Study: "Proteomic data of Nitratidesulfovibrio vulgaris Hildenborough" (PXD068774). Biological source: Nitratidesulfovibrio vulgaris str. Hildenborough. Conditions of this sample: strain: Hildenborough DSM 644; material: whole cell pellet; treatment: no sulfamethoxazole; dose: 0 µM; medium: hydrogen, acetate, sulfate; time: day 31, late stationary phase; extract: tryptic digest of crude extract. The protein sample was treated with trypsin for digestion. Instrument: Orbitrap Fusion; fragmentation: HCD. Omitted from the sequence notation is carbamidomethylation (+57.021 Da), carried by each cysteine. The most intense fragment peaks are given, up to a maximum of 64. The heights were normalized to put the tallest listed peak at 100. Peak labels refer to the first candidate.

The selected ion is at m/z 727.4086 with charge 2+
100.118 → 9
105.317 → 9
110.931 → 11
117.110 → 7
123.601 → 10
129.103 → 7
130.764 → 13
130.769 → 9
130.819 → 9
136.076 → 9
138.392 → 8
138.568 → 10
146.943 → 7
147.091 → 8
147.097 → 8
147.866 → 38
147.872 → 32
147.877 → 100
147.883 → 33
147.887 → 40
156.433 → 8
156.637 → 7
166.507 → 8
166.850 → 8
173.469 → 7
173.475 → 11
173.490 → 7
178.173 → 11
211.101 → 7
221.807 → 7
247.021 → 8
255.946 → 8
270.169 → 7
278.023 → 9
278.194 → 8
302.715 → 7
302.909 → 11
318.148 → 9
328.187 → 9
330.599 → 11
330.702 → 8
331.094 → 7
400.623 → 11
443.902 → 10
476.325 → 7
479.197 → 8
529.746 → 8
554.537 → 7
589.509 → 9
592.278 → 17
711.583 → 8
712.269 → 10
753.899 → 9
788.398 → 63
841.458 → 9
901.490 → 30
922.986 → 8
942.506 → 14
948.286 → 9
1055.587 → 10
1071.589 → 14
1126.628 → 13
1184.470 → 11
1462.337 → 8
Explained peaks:
- imm Y, 136.076
- b3, 328.187
- y7, 841.458
- y8, 942.506
- y9, 1055.587
- y10, 1126.628
Best hit: VDIALTYIYGIGR (confidence 90%)
Mods: none | Formula: C68H108N16O19 | Explained intensity: 7% | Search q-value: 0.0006 | Taxon: Nitratidesulfovibrio vulgaris | Precursor neutral mass: 1452.803 Da